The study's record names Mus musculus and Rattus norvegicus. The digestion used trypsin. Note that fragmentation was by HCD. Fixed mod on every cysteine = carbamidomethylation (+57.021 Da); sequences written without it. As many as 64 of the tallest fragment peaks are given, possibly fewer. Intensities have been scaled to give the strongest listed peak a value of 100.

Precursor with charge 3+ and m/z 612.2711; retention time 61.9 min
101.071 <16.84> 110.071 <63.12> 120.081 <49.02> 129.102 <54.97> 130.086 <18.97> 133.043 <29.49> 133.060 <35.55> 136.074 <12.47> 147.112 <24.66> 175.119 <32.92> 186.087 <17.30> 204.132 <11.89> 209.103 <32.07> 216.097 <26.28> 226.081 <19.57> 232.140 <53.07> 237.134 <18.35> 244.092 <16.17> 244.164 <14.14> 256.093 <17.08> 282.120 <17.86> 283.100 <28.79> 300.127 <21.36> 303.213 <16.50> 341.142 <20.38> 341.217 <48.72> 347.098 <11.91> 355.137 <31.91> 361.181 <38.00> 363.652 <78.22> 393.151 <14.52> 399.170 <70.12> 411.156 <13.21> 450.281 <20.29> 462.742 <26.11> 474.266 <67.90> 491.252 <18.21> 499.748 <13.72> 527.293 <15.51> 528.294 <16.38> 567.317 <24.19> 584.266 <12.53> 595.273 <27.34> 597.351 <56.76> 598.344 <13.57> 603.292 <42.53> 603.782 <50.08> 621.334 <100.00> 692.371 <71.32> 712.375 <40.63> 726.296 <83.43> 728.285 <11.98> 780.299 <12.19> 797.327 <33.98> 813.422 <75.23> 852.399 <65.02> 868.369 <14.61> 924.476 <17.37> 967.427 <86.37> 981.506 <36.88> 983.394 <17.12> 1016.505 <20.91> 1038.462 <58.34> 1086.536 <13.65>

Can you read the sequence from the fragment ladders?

The 3+ precursor at m/z 612.2711 corresponds to a neutral mass of 1833.791 Da.

y series, read from the C-terminus, starting from water plus a proton (19.018):
y1 175.119: +156.101 = R
y2 232.140: +57.021 = G
y3 361.181: +129.041 = E
y4 474.266: +113.085 = L/I
y5 621.334: +147.068 = F
y6 692.371: +71.037 = A
y7 852.399: +160.028 = C(+57.02)
y8 967.427: +115.028 = D
y9 1038.462: +71.035 = A
Step from the last y ion to MH+: 796.34 = residues not identified by this step

b ladder, starting at 1.007 for a proton, read from the N-terminus:
b2 237.134: +236.127 = a gap that fits H + V (order open)
b? 726.296: +489.162 = residues not identified by this step
b? 797.327: +71.031 = A
b? 868.369: +71.042 = A
b? 983.394: +115.025 = D

That gives [236.127 Da][489.162 Da]AADCAFLEGR; these steps do not settle the rest. L is written for L/I.

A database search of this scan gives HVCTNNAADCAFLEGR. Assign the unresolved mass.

HV accounts for the 236.127 gap (calc. 236.127).
C(cam)TNN accounts for the 489.162 gap (calc. 489.164).
Calculated mass 1833.789 Da; observed 1833.791 Da.

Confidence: 0.99
Peak assignments:
  110.071 immonium H
  120.081 immonium F
  133.043 immonium C(cam)
  175.119 y1
  186.087 int. NA
  216.097 int. TN
  232.140 y2
  237.134 b2
  300.127 int. NNA
  347.098 int. ADC
  355.137 b6-NH3^2
  361.181 y3
  363.652 b6^2
  399.170 b7^2
  474.266 y4
  621.334 y5
  692.371 y6
  726.296 b6
  780.299 b7-NH3
  797.327 b7
  852.399 y7
  868.369 b8
  967.427 y8
  983.394 b9
  1038.462 y9